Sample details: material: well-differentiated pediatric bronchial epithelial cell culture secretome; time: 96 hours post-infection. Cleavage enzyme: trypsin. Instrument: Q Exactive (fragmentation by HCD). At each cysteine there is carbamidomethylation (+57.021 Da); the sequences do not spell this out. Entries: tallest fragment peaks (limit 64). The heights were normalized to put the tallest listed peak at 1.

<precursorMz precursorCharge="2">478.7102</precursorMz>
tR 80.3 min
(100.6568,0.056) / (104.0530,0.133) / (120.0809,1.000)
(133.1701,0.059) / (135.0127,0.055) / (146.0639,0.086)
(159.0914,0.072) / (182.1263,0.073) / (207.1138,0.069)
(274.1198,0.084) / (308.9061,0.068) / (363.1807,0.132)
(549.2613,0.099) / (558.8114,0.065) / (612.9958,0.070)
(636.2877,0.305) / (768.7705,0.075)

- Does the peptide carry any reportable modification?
  Yes; acetylation on the N-terminus.

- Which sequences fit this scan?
  [Acetyl]-MFSWMGR
Match probability: 99%

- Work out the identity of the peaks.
  y3 at 363.1807, y4 at 549.2613, y5 at 636.2877, a1 at 146.0639, int(SW) at 274.1198, imm. M at 104.0530, imm. F at 120.0809, imm. W at 159.0914

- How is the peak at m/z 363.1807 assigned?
  At m/z 363.1807 the ion is y3, which denotes the last 3 residues (MGR), charge 1+.

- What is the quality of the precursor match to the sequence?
  The computed m/z is 478.7095; the error is therefore +1.5 ppm.

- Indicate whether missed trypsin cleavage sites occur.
  None.

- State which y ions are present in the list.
  y3, y4 and y5.